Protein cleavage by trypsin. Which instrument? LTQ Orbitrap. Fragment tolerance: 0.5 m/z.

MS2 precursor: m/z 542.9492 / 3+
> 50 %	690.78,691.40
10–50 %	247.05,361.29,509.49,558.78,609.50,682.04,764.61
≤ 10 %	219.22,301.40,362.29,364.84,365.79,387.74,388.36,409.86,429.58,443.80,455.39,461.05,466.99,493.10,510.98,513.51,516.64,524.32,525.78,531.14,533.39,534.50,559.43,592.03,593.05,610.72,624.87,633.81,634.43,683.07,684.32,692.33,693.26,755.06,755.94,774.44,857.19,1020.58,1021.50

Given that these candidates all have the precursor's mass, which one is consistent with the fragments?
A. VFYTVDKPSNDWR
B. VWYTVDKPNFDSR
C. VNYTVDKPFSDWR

A, which is VFYTVDKPSNDWR. Matching b and y ions: 13 for A, 3 for B and 5 for C.

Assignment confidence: very high
Fragment assignments: 361.29 = y_2; 774.44 = y_6; 387.74 = y_6++; 509.49 = y_8++; 558.78 = y_9++; 609.50 = y_10++; 690.78 = y_11++; 461.05 = y_11+++; 764.61 = y_12++; 247.05 = b_2; 409.86 = b_3; 510.98 = b_4; 633.81 = b_11++; 493.10 = b_4-H2O; 624.87 = b_11-H2O++; 219.22 = a_2; 362.29 = y_2 isotope